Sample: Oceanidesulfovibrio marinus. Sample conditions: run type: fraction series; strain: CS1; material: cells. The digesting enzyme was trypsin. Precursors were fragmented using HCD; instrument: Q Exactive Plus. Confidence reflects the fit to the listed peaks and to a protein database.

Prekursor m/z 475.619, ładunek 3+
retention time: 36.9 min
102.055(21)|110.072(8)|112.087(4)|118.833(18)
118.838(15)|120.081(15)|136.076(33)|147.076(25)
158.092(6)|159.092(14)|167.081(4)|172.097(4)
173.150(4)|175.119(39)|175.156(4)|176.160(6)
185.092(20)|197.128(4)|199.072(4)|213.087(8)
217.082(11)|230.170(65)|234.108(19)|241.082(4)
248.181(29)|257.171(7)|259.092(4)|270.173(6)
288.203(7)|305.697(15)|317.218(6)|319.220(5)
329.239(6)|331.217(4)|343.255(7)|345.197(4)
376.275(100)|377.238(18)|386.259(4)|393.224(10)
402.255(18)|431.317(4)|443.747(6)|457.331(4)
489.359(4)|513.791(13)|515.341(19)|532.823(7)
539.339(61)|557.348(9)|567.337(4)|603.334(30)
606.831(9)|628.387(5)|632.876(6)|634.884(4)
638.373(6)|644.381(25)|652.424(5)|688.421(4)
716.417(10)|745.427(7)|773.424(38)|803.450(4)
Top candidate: [+229.1629]-TALEEIYK[+229.1629] - confident
Modified residues: a TMT 6/10/11-plex tag on the N-terminus and a TMT 6/10/11-plex tag on K8
Monoisotopic mass: 1423.8328 Da
Backbone bonds with an ion: 7 of 7
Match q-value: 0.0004
Protein: Formate dehydrogenase-N subunit alpha (fdnG, A0A6P1ZH23)
Protein positions: 381-388
Species: Oceanidesulfovibrio marinus
Residues the ladder does not order: none
Peaks accounted for: Imm-E at 102.055 | Imm-Y at 136.076 | intact tag at 230.170 | y2 2+ at 270.173 | b1 at 331.217 | y1 at 376.275 | b2 at 402.255 | b3 at 515.341 | y2 at 539.339 | b4 at 644.381 | y3 at 652.424 | a5 at 745.427 | b5 at 773.424